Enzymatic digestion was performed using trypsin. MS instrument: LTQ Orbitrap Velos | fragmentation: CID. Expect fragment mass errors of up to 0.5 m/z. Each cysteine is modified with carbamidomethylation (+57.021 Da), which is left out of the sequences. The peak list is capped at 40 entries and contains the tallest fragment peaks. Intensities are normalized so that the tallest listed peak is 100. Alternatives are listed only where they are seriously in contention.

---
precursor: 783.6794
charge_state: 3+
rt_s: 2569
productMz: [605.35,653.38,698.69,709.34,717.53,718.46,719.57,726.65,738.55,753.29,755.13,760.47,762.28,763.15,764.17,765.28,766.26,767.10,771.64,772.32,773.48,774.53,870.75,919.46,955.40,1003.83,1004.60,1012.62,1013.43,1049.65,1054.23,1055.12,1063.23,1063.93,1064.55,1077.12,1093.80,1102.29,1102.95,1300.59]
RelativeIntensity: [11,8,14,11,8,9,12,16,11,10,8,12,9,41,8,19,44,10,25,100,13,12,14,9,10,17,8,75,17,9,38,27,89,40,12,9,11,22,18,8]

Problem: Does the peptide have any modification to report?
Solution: No reportable modification.

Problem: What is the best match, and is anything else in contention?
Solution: SHTGERPFHCNQCGASFTQK
ID confidence: firm

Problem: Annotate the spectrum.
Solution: 738.55: y7; 1300.59: y11; 719.57: y12^2; 919.46: y15^2; 1012.62: y17^2; 1063.23: y18^2; 755.13: y19^3; 765.28: b7; 1049.65: b9; 605.35: b10^2; 726.65: b12^2; 870.75: b15^2; 1102.29: b19^2; 717.53: b12-H2O^2

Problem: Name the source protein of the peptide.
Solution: Zinc finger protein Helios (Ikzf2, P81183), residues 133 to 152 (not unique: other genes encoding it, 1).

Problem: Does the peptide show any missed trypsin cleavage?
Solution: The peptide contains none.

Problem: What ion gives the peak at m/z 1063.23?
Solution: The ion observed at m/z 1063.23 is y18^2. It represents the last 18 residues (TGERPFHCNQCGASFTQK), charge 2+.